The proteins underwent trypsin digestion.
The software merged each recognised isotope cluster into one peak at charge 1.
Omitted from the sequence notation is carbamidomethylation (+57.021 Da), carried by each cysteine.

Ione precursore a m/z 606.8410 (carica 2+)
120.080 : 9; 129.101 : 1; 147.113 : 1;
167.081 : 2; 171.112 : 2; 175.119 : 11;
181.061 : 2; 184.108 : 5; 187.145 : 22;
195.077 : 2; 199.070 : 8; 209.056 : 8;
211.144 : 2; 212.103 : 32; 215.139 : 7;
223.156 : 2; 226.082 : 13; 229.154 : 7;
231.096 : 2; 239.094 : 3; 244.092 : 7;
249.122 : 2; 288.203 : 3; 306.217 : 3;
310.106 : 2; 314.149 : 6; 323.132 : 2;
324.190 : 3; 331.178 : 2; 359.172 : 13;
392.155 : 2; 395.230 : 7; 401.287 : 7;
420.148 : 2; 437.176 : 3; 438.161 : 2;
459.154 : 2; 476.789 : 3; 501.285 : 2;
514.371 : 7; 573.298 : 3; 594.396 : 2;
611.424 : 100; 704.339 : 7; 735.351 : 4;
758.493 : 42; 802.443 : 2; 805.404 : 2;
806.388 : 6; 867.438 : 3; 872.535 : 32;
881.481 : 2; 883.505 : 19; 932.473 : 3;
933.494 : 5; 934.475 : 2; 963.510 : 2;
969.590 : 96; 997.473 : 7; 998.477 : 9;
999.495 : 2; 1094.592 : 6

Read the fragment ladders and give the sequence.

Taking the precursor at m/z 606.8410 with its charge of 2+, we get a neutral mass of 1211.667 Da.

y series, C-terminal residue first, counted from water plus a proton (19.018):
y1 175.119: +156.101 = R
y2 288.203: +113.084 = L/I
y3 401.287: +113.084 = L/I
y4 514.371: +113.084 = L/I
y5 611.424: +97.053 = P
y6 758.493: +147.069 = F
y7 872.535: +114.042 = N
y8 969.590: +97.055 = P
Whole peptide (MH+) minus the last y ion: 243.08 = perhaps D + Q, or E + N, or G + W (order unknown)

Putting the steps together: <gap 243.08>PNFPLLLR. This is not a full sequence. Read L as L or I.

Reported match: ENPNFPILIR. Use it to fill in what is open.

EN weighs 243.086, for the gap of 243.08.
Whole peptide: calculated 1211.666 Da, measured 1211.667.

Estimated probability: 99%
Labelled peaks: 120.080 [imm(F)]; 175.119 [y1]; 184.108 [internal NP-28]; 211.144 [internal PI]; 212.103 [internal NP]; 226.082 [b2-18]; 244.092 [b2]; 288.203 [y2]; 306.217 [y5^2+]; 323.132 [b3-18]; 359.172 [internal PNF]; 401.287 [y3]; 437.176 [b4-18]; 438.161 [b4-17]; 476.789 [y8-17^2+]; 514.371 [y4]; 594.396 [y5-17]; 611.424 [y5]; 758.493 [y6]; 872.535 [y7]; 969.590 [y8]